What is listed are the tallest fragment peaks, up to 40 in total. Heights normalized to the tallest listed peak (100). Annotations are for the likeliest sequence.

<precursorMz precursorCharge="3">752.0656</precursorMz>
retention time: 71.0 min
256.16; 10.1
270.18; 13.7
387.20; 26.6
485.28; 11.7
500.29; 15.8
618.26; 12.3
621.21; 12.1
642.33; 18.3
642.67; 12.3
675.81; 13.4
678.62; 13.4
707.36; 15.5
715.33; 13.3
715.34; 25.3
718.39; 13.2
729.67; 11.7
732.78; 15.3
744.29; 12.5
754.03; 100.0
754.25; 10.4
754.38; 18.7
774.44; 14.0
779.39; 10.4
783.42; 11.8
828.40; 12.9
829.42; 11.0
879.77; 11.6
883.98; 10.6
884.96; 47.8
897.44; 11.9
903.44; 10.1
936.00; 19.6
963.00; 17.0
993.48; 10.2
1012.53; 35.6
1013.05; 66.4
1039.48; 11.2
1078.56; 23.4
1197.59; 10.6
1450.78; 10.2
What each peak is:
| m/z | ion |
|---|---|
| 256.16 | internal-VGV |
| 387.20 | b4 |
| 715.33 | y12^2+ |
| 884.96 | y15^2+ |
| 963.00 | y17^2+ |
| 1012.53 | y18^2+ |
Assignment: VMVGVIILYDHVHPVGAFC[+57.0215]K
Certainty: probable
Lower-ranked matches: none
Molecular formula: C105H164N26O25S2; Share of listed intensity explained: 20%; Bond coverage: 5 of 19; Species: Homo sapiens

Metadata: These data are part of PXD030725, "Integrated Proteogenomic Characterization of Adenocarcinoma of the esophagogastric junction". Sample origin: Homo sapiens. Sample conditions: material: esophagogastric junction tissue. For digestion, trypsin was used. Spectrometer: autoflex.